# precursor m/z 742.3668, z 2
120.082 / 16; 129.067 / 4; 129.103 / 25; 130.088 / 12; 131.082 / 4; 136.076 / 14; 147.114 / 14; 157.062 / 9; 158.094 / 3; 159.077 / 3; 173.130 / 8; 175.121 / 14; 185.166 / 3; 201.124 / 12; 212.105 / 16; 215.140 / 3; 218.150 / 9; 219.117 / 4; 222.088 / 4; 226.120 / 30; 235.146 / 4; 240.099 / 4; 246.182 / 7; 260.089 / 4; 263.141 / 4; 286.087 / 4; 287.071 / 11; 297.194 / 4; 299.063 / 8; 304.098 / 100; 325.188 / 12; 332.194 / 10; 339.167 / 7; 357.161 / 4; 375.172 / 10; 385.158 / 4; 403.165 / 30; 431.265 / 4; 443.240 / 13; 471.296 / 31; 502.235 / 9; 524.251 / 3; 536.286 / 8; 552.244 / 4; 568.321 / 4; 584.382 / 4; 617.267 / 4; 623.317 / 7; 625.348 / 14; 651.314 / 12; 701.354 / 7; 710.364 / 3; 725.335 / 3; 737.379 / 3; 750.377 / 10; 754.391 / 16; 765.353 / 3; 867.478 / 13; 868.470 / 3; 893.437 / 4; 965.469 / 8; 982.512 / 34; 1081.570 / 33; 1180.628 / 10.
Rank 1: (+27.99)-QM(+15.99)VVDIEGHVNKA (confidence 0.90)
Modifications: formylation on the N-terminus and oxidation on M2
Molecular formula: C62H102N18O22S
Mass error: +3.6 ppm
Explained intensity: 52%
Cleavages seen: 11 of 12
Order taken from the database: K12-A13
Annotated peaks:
y2 218.150
y3 332.194
y4 431.265
y5 568.321
y6 625.348
y7 754.391
y8 867.478
y9 982.512
y10 1081.570
y11 1180.628
b1 157.062
b2 304.098
b3 403.165
b4 502.235
b5 617.267
y2-NH3 201.124
y9-NH3 965.469
b2-CH4SO 240.099
b2-H2O 286.087
b2-NH3 287.071
b3-CH4SO 339.167
b3-H2O 385.158
a1 129.067
a3 375.172
precursor-CH4SO++ 710.364

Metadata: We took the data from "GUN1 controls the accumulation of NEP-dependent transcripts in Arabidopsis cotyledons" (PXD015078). The material is from Arabidopsis thaliana. The sample: strain: Col-0; genotype: wild type; material: seedlings (cotyledons); treatment: lincomycin; time: 6 days after sowing; extract: soluble protein fraction. Digested with trypsin. Mass spectrometer: Q Exactive.